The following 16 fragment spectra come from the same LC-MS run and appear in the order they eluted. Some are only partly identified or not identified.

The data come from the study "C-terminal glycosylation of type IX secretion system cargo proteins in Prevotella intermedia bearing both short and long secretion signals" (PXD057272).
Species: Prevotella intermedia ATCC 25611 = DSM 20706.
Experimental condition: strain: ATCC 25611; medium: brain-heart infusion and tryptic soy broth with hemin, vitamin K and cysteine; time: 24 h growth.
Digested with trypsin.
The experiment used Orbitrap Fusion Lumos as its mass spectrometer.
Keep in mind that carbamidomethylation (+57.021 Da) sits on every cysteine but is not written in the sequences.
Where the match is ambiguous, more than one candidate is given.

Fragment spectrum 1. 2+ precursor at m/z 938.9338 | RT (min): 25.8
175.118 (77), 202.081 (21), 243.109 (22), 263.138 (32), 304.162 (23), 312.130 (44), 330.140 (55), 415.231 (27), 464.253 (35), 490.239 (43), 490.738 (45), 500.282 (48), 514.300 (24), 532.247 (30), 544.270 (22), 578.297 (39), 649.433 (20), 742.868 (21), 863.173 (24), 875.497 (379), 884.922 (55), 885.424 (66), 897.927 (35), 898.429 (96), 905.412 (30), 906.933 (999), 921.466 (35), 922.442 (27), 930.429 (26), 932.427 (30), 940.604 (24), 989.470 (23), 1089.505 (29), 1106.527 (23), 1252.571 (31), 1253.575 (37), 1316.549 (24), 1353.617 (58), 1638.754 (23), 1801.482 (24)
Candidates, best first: {"AGNSITYTM(+15.99)SNFNRER": "90%"}
Matched intensity: 49%; Order taken from the database: A1-N3, I5-T6, Y7-M9, S10-R14
Peaks accounted for: 175.12 is y1, 243.11 is b3, 304.16 is y2, 312.13 is b4-H2O, 330.14 is b4, 544.27 is b6, 905.41 is y7-NH3, 906.93 is precursor-CH4SO^2, 922.44 is y7, 1106.53 is y9-CH4SO, 1638.75 is b15-CH4SO

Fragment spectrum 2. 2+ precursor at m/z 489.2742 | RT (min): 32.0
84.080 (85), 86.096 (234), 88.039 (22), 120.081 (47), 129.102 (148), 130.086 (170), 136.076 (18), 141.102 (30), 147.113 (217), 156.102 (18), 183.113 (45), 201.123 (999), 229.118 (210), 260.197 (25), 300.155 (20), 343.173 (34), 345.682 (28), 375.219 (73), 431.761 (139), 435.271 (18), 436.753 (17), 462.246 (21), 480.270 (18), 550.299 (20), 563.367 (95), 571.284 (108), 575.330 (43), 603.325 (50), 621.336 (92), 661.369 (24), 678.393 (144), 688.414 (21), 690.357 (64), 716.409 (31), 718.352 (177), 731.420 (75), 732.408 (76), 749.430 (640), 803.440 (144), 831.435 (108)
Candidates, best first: {"DLADRFIK": "99%"}
Matched intensity: 90%; Order taken from the database: none
Peaks accounted for: 84.08 is imm(K-NH3), 86.10 is imm(L/I), 88.04 is a1, 120.08 is imm(F), 129.10 is y1-H2O, 130.09 is y1-NH3, 147.11 is y1, 201.12 is a2, 229.12 is b2, 260.20 is y2, 300.16 is b3, 343.17 is internal-ADR, 375.22 is y6^2, 431.76 is y7^2, 480.27 is precursor-H2O^2, 563.37 is y4, 571.28 is b5, 661.37 is y5-NH3, 678.39 is y5, 690.36 is a6, 718.35 is b6, 731.42 is y6-H2O, 732.41 is y6-NH3, 749.43 is y6, 803.44 is a7, 831.44 is b7

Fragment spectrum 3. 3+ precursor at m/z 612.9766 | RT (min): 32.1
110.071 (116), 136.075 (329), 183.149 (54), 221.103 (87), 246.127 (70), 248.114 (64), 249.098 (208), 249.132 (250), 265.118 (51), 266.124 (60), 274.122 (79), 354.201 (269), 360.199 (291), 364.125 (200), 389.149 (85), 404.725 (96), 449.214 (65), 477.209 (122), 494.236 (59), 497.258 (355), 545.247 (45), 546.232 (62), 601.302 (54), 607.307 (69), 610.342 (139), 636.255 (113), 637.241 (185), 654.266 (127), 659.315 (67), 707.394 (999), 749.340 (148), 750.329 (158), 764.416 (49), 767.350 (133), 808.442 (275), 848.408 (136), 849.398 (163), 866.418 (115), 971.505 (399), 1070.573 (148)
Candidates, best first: {"QHDLCIVYTPLHGAGR": "99%"}
Matched intensity: 93%; Order taken from the database: Q1-H2, D3-L4, G13-R16
Peaks accounted for: 110.07 is imm(H), 136.08 is imm(Y), 246.13 is internal-LC-CO, 248.11 is b2-H2O, 249.10 is b2-NH3, 249.13 is y5^2, 265.12 is internal-YT, 266.12 is b2, 274.12 is internal-LC, 354.20 is y7^2, 360.20 is y4, 364.13 is b3-NH3, 389.15 is internal-DLC, 404.73 is y8^2, 477.21 is b4-NH3, 494.24 is b4, 497.26 is y5, 607.31 is precursor-NH3^3, 610.34 is y6, 636.26 is b5-H2O, 637.24 is b5-NH3, 654.27 is b5, 707.39 is y7, 749.34 is b6-H2O, 750.33 is b6-NH3, 767.35 is b6, 808.44 is y8, 848.41 is b7-H2O, 849.40 is b7-NH3, 866.42 is b7, 971.51 is y9, 1070.57 is y10

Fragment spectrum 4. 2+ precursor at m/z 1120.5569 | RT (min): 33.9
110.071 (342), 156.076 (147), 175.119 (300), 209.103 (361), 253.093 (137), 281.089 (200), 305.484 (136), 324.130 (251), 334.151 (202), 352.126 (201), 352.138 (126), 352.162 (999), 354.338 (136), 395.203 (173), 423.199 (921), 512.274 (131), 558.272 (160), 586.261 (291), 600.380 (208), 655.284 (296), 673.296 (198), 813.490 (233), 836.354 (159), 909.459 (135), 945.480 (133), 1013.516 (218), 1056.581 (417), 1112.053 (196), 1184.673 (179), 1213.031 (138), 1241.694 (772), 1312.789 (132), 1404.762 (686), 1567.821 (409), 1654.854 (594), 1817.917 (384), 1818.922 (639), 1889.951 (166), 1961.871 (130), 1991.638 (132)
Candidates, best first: {"VDHAYSYYGKNENVAQLLR": "99%"}
Matched intensity: 82%; Order taken from the database: V1-D2, N11-E12, N13-V14, A15-L18
Peaks accounted for: 110.07 is imm(H), 175.12 is y1, 209.10 is internal-HA, 253.09 is internal-DH, 324.13 is internal-DHA, 334.15 is b3-H2O, 352.16 is b3, 395.20 is a4, 423.20 is b4, 586.26 is b5, 600.38 is y5, 655.28 is b6-H2O, 673.30 is b6, 813.49 is y7, 836.35 is b7, 909.46 is y15^2, 1013.52 is y17^2, 1056.58 is y9, 1112.05 is precursor-NH3^2, 1184.67 is y10, 1241.69 is y11, 1404.76 is y12, 1567.82 is y13, 1654.85 is y14, 1817.92 is y15, 1818.92 is y15+i

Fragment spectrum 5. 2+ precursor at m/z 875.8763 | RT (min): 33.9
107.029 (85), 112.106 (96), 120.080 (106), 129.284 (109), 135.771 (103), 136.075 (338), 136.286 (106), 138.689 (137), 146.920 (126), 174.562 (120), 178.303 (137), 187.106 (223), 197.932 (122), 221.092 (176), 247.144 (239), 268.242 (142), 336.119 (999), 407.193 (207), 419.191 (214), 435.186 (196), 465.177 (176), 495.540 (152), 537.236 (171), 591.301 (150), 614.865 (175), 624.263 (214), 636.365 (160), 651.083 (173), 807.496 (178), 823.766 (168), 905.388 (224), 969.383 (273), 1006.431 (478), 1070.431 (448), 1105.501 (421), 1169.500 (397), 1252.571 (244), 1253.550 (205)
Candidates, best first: {"YGDVFVTTEDGSM(+15.99)GEK": "90%"}
Matched intensity: 59%; Order taken from the database: Y1-G2, T8-D10, G11-K16
Peaks accounted for: 120.08 is imm(F), 136.08 is imm(Y), 221.09 is b2, 336.12 is b3, 407.19 is a4, 419.19 is internal-GDVF, 435.19 is b4, 624.26 is y6, 905.39 is y9-CH4SO, 969.38 is y9, 1006.43 is y10-CH4SO, 1070.43 is y10, 1105.50 is y11-CH4SO, 1169.50 is y11, 1252.57 is y12-CH4SO

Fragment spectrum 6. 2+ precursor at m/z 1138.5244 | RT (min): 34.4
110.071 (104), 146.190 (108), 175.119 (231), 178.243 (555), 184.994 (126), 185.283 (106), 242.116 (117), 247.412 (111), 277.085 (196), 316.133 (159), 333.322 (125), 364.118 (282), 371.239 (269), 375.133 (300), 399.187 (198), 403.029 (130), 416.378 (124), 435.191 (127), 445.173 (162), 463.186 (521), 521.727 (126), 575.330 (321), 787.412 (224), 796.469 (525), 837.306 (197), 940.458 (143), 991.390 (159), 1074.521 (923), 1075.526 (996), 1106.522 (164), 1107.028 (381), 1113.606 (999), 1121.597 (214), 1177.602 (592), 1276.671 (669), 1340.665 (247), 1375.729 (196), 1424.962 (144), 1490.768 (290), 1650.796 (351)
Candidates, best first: {"VSM(+15.99)EVCDVYPTKM(+15.99)EGFPVR": "90%"}
Matched intensity: 58%; Order taken from the database: V1-E4, V5-D7, P10-E14, G15-F16, P17-V18
Peaks accounted for: 175.12 is y1, 316.13 is b3-H2O, 364.12 is internal-SM(+15.99)E, 371.24 is y3, 375.13 is internal-VCD, 399.19 is b4-CH4SO, 435.19 is a4, 445.17 is b4-H2O, 463.19 is b4, 575.33 is y5, 787.41 is y7-CH4SO, 837.31 is b7, 1106.52 is precursor-CH4SO^2, 1107.03 is precursor-CH4SO^2+i, 1113.61 is y10-CH4SO, 1177.60 is y10, 1276.67 is y11-CH4SO, 1340.67 is y11, 1375.73 is y12-CH4SO, 1490.77 is y13-CH4SO, 1650.80 is y14-CH4SO

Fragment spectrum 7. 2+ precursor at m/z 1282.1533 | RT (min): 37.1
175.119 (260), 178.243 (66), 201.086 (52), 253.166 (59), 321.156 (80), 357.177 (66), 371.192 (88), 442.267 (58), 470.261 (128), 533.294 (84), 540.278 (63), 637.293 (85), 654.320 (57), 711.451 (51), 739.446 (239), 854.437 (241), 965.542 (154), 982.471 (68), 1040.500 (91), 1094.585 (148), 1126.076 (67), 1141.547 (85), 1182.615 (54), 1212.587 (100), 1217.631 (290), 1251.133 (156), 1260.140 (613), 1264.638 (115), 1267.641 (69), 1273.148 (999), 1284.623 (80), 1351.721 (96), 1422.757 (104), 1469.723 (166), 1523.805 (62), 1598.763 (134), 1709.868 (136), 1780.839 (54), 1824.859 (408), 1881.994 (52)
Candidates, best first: {"EAIGVIRPEESVAATGETVNTTYR": "99%"}
Matched intensity: 74%; Order taken from the database: I3-G4, I6-R7, P8-E9, S11-A13, G16-E17, T18-V19, T21-Y23
Peaks accounted for: 175.12 is y1, 201.09 is b2, 321.16 is y2-NH3, 371.19 is b4, 442.27 is a5, 470.26 is b5, 540.28 is y4, 637.29 is y5-NH3, 654.32 is y5, 711.45 is a7, 739.45 is b7, 854.44 is y7, 965.54 is b9, 982.47 is y18-NH3^2, 1040.50 is y9, 1094.59 is b10, 1141.55 is y10, 1212.59 is y11, 1217.63 is y23^2, 1273.15 is precursor-H2O^2, 1351.72 is b13, 1422.76 is b14, 1469.72 is y14, 1523.81 is b15, 1598.76 is y15, 1709.87 is b17, 1824.86 is y17

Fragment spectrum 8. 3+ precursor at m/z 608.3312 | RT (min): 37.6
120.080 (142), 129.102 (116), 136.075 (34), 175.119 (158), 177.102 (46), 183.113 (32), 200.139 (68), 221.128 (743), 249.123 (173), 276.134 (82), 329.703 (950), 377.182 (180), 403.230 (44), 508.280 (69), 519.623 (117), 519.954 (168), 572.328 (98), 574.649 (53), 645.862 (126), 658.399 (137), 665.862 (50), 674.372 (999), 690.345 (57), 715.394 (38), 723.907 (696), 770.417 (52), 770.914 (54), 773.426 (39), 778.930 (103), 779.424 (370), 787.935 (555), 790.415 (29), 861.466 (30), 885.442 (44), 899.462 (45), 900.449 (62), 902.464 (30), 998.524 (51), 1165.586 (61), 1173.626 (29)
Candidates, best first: {"TFQVGFKLEDVRVER": "99%"}
Matched intensity: 87%; Order taken from the database: V11-R12, V13-E14
Peaks accounted for: 120.08 is imm(F), 175.12 is y1, 221.13 is a2, 249.12 is b2, 276.13 is internal-FQ, 329.70 is y5^2, 377.18 is b3, 403.23 is y3, 508.28 is y8^2, 572.33 is y9^2, 574.65 is y14^3, 645.86 is y10^2, 658.40 is y5, 665.86 is y11-NH3^2, 674.37 is y11^2, 715.39 is y12-NH3^2, 723.91 is y12^2, 773.43 is y6, 778.93 is y13-H2O^2, 779.42 is y13-NH3^2, 787.94 is y13^2, 861.47 is y14^2, 885.44 is y7-NH3, 902.46 is y7, 998.52 is y8-NH3, 1165.59 is b10

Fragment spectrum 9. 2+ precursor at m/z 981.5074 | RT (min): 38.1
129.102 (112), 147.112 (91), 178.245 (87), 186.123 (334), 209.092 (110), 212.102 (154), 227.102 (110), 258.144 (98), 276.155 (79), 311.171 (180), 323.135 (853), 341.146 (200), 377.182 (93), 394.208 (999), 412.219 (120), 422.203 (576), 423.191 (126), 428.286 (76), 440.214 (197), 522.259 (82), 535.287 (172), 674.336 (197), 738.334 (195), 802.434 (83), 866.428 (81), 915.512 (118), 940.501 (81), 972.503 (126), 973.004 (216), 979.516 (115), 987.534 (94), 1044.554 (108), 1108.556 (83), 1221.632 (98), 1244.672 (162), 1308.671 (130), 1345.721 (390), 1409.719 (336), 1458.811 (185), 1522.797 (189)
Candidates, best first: {"EPNVITSLELKSEVM(+15.99)EK": "99%"}
Matched intensity: 77%; Order taken from the database: E1-P2, S12-E13
Peaks accounted for: 129.10 is y1-H2O, 147.11 is y1, 209.09 is b2-H2O, 212.10 is internal-PN, 227.10 is b2, 258.14 is y2-H2O, 276.16 is y2, 311.17 is internal-PNV, 323.14 is b3-H2O, 341.15 is b3, 412.22 is a4, 422.20 is b4-H2O, 423.19 is y3, 440.21 is b4, 522.26 is y4, 535.29 is b5-H2O, 674.34 is y6-CH4SO, 738.33 is y6, 802.43 is y14-H2O^2, 866.43 is y7, 915.51 is y8-CH4SO, 972.50 is precursor-H2O^2, 973.00 is precursor-H2O^2+i, 979.52 is y8, 1044.55 is y9-CH4SO, 1108.56 is y9, 1221.63 is y10, 1244.67 is y11-CH4SO, 1308.67 is y11, 1345.72 is y12-CH4SO, 1409.72 is y12, 1458.81 is y13-CH4SO, 1522.80 is y13

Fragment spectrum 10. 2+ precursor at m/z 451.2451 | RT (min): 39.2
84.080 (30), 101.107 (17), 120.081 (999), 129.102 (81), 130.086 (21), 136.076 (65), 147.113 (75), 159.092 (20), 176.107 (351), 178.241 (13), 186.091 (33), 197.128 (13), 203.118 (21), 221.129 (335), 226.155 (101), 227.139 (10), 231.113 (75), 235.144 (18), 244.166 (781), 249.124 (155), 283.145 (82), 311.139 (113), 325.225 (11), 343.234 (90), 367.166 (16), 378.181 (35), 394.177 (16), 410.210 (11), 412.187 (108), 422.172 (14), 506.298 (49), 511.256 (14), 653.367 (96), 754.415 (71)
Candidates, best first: {"FTFYVPK": "99%"}
Matched intensity: 88%; Order taken from the database: none
Peaks accounted for: 84.08 is imm(K-NH3), 101.11 is imm(K), 120.08 is imm(F), 129.10 is y1-H2O, 130.09 is y1-NH3, 136.08 is imm(Y), 147.11 is y1, 197.13 is internal-VP, 221.13 is a2, 226.16 is y2-H2O, 227.14 is y2-NH3, 231.11 is b2-H2O, 244.17 is y2, 249.12 is b2, 283.15 is internal-FY-CO, 311.14 is internal-FY, 325.23 is y3-H2O, 343.23 is y3, 378.18 is b3-H2O, 394.18 is internal-TFY-H2O, 410.21 is internal-FYV, 412.19 is internal-TFY, 506.30 is y4, 511.26 is internal-TFYV, 653.37 is y5, 754.42 is y6

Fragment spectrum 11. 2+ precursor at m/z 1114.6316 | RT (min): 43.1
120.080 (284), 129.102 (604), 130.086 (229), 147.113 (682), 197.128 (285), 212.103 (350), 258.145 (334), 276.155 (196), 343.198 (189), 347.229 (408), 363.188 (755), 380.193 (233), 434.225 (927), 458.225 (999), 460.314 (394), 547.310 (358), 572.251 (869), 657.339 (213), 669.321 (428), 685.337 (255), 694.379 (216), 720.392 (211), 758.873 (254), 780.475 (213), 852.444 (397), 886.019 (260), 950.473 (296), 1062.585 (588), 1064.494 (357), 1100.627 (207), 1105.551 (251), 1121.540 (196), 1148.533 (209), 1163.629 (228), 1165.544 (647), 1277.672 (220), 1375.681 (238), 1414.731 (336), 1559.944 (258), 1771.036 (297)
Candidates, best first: {"KDVDPNPALSKYEVLVLTVK": "90%"}
Matched intensity: 35%; Order taken from the database: K1-V3, P5-N6, P7-V16, T18-V19
Peaks accounted for: 129.10 is y1-H2O, 130.09 is y1-NH3, 147.11 is y1, 343.20 is b3, 347.23 is y3, 380.19 is internal-PNPA, 458.23 is b4, 460.31 is y4, 669.32 is b6, 780.48 is y14^2, 886.02 is y16^2, 1559.94 is y14, 1771.04 is y16

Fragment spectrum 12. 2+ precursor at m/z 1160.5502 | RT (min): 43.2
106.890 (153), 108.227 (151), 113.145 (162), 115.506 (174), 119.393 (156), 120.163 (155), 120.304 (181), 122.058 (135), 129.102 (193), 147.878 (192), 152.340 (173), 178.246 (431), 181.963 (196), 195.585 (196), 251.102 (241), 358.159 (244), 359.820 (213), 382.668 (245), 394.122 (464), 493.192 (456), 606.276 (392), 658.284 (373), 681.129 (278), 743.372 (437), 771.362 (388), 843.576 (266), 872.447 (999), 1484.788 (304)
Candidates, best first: {"DYDVLIEGNTDNVPVNAQSEK": "60%"}
Peaks accounted for: 129.10 is y1-H2O, 251.10 is a2, 394.12 is b3, 493.19 is b4, 606.28 is b5, 872.45 is y8

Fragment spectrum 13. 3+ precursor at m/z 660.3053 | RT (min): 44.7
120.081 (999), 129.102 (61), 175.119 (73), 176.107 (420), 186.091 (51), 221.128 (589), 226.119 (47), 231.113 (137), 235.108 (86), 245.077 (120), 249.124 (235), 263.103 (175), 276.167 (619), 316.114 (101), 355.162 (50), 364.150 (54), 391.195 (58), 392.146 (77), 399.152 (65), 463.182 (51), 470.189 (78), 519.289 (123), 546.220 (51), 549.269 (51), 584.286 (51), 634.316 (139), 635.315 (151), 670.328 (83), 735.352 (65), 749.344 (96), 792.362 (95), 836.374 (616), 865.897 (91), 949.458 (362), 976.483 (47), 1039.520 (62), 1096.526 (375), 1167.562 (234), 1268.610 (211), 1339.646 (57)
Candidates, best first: {"FTFDEATAFISDDKDTR": "99%"}
Matched intensity: 83%; Order taken from the database: F1-T2, D4-E5
Peaks accounted for: 120.08 is imm(F), 175.12 is y1, 221.13 is a2, 231.11 is b2-H2O, 235.11 is internal-FD-CO, 245.08 is internal-DE, 249.12 is b2, 263.10 is internal-FD, 276.17 is y2, 316.11 is internal-DEA, 364.15 is internal-TFD, 391.20 is y3, 392.15 is internal-FDE, 463.18 is internal-FDEA, 519.29 is y4, 584.29 is y10^2, 634.32 is y5, 670.33 is y12^2, 749.34 is y6, 792.36 is y14^2, 836.37 is y7, 865.90 is y15^2, 949.46 is y8, 1096.53 is y9, 1167.56 is y10, 1268.61 is y11, 1339.65 is y12

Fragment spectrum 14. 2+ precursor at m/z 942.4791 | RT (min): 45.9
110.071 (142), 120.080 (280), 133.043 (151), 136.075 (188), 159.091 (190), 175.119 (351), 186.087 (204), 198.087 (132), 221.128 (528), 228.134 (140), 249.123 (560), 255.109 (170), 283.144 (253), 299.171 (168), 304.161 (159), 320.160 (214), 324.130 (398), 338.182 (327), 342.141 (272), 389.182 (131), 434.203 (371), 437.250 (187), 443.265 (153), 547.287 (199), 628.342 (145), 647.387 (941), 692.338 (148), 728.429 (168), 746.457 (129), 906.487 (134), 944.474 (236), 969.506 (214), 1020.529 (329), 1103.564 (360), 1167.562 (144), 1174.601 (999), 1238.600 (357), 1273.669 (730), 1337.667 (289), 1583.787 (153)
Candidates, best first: {"TFANIVAM(+15.99)NCVPIVYR": "99%"}
Matched intensity: 74%; Order taken from the database: T1-F2, P12-I13
Peaks accounted for: 120.08 is imm(F), 133.04 is imm(C(cam)), 136.08 is imm(Y), 175.12 is y1, 186.09 is internal-AN, 221.13 is a2, 228.13 is internal-NI, 249.12 is b2, 299.17 is internal-ANI, 320.16 is b3, 338.18 is y2, 434.20 is b4, 437.25 is y3, 547.29 is b5, 628.34 is b6-H2O, 647.39 is y5, 746.46 is y6, 906.49 is y7, 1020.53 is y8, 1103.56 is y9-CH4SO, 1167.56 is y9, 1174.60 is y10-CH4SO, 1238.60 is y10, 1273.67 is y11-CH4SO, 1337.67 is y11

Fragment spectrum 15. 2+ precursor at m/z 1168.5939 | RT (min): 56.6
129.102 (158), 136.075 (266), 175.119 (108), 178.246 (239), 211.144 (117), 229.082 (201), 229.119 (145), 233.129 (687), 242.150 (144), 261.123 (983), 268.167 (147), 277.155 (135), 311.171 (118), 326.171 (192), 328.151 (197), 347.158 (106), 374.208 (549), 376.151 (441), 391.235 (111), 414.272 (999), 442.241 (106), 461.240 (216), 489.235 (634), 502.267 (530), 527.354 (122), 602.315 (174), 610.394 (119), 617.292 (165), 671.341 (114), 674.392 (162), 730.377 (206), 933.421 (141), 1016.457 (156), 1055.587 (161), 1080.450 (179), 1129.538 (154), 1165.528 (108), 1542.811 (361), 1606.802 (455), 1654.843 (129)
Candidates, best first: {"IDPYLQPLYDSLEDM(+15.99)IPAVK": "90%"}
Matched intensity: 56%; Order taken from the database: I1-D2, P7-D14, P17-K20
Peaks accounted for: 129.10 is y1-H2O, 136.08 is imm(Y), 229.12 is b2, 268.17 is internal-PAV, 326.17 is b3, 374.21 is internal-PYL, 376.15 is internal-DPY, 414.27 is y4, 461.24 is a4, 489.24 is b4, 502.27 is internal-PYLQ, 527.35 is y5, 602.32 is b5, 610.39 is y6-CH4SO, 674.39 is y6, 730.38 is b6, 1542.81 is y14-CH4SO, 1606.80 is y14

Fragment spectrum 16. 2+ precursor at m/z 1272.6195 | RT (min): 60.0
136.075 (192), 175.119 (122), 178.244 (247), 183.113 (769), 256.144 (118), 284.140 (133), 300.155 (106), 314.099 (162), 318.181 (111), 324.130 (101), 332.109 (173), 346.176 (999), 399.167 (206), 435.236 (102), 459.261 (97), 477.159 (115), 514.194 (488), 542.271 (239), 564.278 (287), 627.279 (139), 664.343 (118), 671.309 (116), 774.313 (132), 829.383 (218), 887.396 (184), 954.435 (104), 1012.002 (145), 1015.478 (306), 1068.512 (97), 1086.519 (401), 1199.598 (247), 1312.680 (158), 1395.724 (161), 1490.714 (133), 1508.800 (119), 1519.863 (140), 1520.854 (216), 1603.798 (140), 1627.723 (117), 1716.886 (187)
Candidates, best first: {"DESYIGVLIDDLTM(+15.99)KGVDEPYR": "60%"}
Peaks accounted for: 136.08 is imm(Y), 175.12 is y1, 314.10 is b3-H2O, 332.11 is b3, 435.24 is y3, 477.16 is b4-H2O, 564.28 is y4, 1490.71 is y13-CH4SO, 1603.80 is y14-CH4SO, 1716.89 is y15-CH4SO